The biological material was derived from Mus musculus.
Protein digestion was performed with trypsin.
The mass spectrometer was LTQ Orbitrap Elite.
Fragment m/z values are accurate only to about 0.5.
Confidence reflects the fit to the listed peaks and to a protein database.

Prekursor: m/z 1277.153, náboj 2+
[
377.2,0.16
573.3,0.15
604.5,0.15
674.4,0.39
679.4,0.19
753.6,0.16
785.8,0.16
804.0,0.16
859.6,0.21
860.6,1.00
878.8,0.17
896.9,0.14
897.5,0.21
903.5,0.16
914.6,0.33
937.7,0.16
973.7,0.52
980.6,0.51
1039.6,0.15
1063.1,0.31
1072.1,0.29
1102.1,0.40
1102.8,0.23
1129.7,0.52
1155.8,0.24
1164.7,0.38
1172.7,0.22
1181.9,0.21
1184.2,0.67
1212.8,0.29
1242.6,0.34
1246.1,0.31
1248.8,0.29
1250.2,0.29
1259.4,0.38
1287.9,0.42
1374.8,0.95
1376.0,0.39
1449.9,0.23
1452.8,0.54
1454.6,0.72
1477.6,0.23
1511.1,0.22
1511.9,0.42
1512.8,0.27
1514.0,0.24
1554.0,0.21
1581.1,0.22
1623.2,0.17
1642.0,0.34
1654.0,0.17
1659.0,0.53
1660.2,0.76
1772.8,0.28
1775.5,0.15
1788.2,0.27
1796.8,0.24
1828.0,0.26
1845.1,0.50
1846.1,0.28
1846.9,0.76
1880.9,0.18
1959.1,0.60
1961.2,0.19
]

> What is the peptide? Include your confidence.
#1 LIALLANGEFHSGEQLGETLGMSR[Label:13C(6)15N(4)] [almost certain, 99%]

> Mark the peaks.
573.3 y5, 674.4 y6, 860.6 y8, 878.8 b9-NH3, 973.7 y9, 1072.1 y20++, 1102.1 y10, 1212.8 y11-H2O, 1248.8 b12-H2O, 1287.9 y12, 1374.8 y13, 1452.8 b14, 1511.9 y14, 1512.8 y14 M+1, 1581.1 b15, 1659.0 y15, 1788.2 y16, 1828.0 y17-NH3, 1845.1 y17, 1846.1 y17 M+1, 1959.1 y18

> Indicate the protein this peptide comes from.
Bifunctional ligase/repressor BirA (birA, P06709, Escherichia coli), residues 10 to 33.

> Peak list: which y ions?
y5, y6, y8, y9, y10, y12, y13, y14, y15, y16, y17, y18 and y20.

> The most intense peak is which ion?
m/z 860.6: y8, the last 8 residues (GETLGMSR), charge 1+.